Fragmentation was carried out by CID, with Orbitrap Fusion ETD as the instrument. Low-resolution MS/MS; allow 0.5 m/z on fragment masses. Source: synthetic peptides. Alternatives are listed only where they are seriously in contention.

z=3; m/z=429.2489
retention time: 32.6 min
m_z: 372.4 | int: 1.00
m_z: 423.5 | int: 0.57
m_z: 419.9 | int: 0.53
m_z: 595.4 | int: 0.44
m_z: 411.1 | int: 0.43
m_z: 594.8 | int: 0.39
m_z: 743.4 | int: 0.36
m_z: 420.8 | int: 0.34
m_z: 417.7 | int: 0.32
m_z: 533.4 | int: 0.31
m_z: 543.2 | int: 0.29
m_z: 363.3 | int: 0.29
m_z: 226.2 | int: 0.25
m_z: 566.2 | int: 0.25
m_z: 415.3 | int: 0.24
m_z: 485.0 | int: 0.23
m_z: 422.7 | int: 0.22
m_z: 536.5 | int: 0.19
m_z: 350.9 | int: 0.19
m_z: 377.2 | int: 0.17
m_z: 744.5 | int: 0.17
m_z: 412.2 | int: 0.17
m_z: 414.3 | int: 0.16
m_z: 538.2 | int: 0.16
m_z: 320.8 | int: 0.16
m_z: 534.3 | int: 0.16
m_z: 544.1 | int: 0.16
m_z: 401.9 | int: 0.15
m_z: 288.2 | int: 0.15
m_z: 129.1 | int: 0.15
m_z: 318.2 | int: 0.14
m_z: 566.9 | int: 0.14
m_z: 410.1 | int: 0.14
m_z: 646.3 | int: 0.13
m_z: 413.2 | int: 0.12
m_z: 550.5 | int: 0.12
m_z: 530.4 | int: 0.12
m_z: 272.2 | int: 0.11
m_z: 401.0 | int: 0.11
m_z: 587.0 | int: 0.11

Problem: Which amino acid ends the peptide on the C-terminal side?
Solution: That is lysine (K).

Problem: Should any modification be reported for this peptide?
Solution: No, none.

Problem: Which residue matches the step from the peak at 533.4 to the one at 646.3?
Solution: gap=112.9; residue=leucine or isoleucine (L/I); residue mass=113.1

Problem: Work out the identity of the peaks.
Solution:
mz,ion
129.1,y1-H2O
272.2,b5^2+
318.2,b3
320.8,b6^2+
372.4,y6^2+
377.2,b7^2+
414.3,y3-H2O
415.3,b4 or y3-NH3
423.5,p-H2O^3+
485.0,y8^2+
533.4,y4
543.2,b5
594.8,y10^2+
646.3,y5
743.4,y6
744.5,y6 iso1

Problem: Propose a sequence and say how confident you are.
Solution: PGYPKPITVWK
Probability: 99%